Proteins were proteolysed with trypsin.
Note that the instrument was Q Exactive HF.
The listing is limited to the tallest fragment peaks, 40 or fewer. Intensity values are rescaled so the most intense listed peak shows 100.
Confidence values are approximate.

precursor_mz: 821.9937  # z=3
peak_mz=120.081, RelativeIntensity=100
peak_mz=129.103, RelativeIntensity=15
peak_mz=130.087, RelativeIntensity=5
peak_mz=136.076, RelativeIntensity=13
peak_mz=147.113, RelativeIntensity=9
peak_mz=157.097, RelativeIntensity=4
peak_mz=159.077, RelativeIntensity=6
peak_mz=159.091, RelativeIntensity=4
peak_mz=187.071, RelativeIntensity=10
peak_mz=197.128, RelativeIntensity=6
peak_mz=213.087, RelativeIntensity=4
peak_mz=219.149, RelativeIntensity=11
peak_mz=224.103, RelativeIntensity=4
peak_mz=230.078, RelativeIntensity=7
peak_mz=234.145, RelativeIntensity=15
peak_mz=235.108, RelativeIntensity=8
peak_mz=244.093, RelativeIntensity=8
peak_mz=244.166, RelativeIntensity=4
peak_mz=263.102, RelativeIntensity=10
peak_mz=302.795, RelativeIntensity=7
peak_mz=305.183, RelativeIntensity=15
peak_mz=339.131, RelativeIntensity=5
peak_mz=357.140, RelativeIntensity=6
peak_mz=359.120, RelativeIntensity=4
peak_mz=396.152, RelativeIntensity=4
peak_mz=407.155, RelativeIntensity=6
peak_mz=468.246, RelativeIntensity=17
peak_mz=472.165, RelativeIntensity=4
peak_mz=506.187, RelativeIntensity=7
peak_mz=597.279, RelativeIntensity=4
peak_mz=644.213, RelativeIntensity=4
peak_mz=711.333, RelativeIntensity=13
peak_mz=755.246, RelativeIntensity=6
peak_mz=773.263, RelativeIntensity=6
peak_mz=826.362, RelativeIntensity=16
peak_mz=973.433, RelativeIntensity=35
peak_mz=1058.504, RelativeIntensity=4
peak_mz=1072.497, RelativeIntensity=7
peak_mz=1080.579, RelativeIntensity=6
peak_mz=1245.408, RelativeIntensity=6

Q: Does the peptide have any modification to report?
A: No modifications to list.

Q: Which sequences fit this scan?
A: DGPSGDDEGNDADFVFDNEYASK (confident)

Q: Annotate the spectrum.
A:
120.081 → F immonium
129.103 → y1-H2O
130.087 → y1-NH3
136.076 → Y immonium
147.113 → y1
159.077 → AS internal
187.071 → EG internal
230.078 → ND internal
234.145 → y2
235.108 → YA internal
244.093 → NE internal
263.102 → DF internal
305.183 → y3
339.131 → b4-H2O
357.140 → b4
359.120 → DNE internal
396.152 → b5-H2O
407.155 → NEY internal
468.246 → y4
472.165 → PSGDD internal
506.187 → FDNE internal
597.279 → y5
644.213 → b7
711.333 → y6
755.246 → b8-H2O
773.263 → b8
826.362 → y7
973.433 → y8
1072.497 → y9
1245.408 → b13